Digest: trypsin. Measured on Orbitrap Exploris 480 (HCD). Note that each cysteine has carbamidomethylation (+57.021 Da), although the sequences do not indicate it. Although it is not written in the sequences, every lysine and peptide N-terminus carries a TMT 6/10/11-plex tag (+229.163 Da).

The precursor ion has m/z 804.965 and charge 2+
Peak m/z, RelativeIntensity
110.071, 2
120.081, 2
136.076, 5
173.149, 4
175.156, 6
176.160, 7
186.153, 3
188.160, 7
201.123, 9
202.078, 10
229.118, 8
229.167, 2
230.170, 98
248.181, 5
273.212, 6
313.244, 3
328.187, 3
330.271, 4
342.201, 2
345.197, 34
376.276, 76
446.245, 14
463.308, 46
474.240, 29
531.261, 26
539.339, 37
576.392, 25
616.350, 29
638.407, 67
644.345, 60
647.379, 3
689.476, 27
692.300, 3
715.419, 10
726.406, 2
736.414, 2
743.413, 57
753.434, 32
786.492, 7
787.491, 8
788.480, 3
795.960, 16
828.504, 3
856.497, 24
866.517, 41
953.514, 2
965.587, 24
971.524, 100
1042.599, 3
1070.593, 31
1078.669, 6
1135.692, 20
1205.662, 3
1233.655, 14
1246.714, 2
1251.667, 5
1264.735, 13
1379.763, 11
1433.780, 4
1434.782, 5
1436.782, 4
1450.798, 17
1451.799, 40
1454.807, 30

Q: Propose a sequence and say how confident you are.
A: {"DEGLVLDVYK": "very high"}

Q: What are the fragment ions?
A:
immonium Y 136.076
int(LD-CO) 201.123
int(LD) 229.118
intact tag 230.170
int(VLD) 328.187
b1 345.197
y1 376.276
a2 446.245
b2 474.240
b3 531.261
y2 539.339
a4 616.350
y3 638.407
b4 644.345
a5 715.419
y4-NH3 736.414
b5 743.413
y4 753.434
parent-H2O 2+ 795.960
a6 828.504
b6 856.497
y5 866.517
b7-H2O 953.514
y6 965.587
b7 971.524
a8 1042.599
b8 1070.593
y7 1078.669
y8 1135.692
a9 1205.662
b9 1233.655
y9-H2O 1246.714
y9 1264.735

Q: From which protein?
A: Amidophosphoribosyltransferase (purF, A0A0N0ZXU1, Chryseobacterium indologenes), residues 87 to 96; number of other genes with the same peptide: 1.

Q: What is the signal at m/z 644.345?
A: It is b4 at m/z 644.345: the first 4 residues (DEGL), charge 1+.

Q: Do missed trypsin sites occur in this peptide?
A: Missed cleavages: none.

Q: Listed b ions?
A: b1, b2, b3, b4, b5, b6, b7, b8 and b9.